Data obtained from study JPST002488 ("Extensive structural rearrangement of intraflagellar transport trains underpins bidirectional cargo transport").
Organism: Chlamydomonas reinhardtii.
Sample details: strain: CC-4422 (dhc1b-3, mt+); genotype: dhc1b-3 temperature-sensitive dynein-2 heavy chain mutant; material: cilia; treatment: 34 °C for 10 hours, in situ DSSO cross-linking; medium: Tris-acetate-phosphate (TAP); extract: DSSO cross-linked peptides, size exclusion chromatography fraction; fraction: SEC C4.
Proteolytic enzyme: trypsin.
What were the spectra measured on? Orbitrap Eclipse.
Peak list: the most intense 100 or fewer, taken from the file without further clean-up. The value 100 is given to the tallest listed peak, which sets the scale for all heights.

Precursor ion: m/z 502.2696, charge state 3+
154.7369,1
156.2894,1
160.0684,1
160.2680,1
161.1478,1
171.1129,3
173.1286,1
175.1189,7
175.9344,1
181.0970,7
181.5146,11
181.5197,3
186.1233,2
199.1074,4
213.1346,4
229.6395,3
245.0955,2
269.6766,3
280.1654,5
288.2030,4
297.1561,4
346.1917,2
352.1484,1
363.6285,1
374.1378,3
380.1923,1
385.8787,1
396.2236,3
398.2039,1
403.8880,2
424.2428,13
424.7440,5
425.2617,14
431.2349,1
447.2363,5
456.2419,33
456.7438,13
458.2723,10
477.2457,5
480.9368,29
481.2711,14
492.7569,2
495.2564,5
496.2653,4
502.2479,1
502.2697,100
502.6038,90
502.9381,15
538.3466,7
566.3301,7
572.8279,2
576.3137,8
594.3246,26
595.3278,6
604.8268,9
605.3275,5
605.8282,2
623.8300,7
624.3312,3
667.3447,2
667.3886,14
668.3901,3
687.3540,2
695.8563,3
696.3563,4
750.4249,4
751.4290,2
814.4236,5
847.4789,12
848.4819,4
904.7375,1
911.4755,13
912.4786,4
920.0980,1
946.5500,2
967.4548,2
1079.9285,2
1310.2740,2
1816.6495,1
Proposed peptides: {"[Gln->pyro-Glu]-QGKPTVPM[Oxidation]ELHLR": 0.98}
Modifications: cyclisation to pyroglutamate on the N-terminus and oxidation on M8; Calculated mass: 1503.7868 Da; Matched intensity: 86%; Bond coverage: 9 of 12; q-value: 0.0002; Protein: Trichohyalin-plectin-homology domain-containing protein (CHLRE_02g078550v5, A0A2K3E0E3); Protein's organism: Chlamydomonas reinhardtii; Measured neutral mass: 1503.787 Da; Residues the ladder does not order: Q1-K3, P4-T5
Ions assigned: y1 = 175.12, y2 = 288.20, y3 = 425.26, y3(2+) = 213.13, y4 = 538.35, y4(2+) = 269.68, y5 = 667.39, y6 = 814.42, y7 = 911.48, y7(2+) = 456.24, y10(2+) = 604.83, b3 = 297.16, b5 = 495.26, b6 = 594.32, b7(2+) = 346.19, b9 = 967.45, y6-CH4SO = 750.42, y7-CH4SO = 847.48, y7-CH4SO(2+) = 424.24, y7-H2O(2+) = 447.24, y8-CH4SO = 946.55, y10-CH4SO(2+) = 572.83, b5-H2O = 477.25, b6-H2O = 576.31, a6 = 566.33, precursor-CH4SO(3+) = 480.94, precursor(3+) = 502.27, internal PT-CO = 171.11, internal PT-H2O = 181.10, internal GK = 186.12, internal PT = 199.11, internal PM[Oxidation] = 245.10, internal PM[Oxidation]E = 374.14, internal ELH = 380.19, y7-CH4SO(2+)+i = 424.74, y7(2+)+i = 456.74, precursor-CH4SO(3+)+i = 481.27, precursor(3+)+i = 502.60, precursor(3+)+2i = 502.94, b6+i = 595.33, y10(2+)+i = 605.33, y10(2+)+2i = 605.83, y5+i = 668.39, y6-CH4SO+i = 751.43, y7-CH4SO+i = 848.48, y7+i = 912.48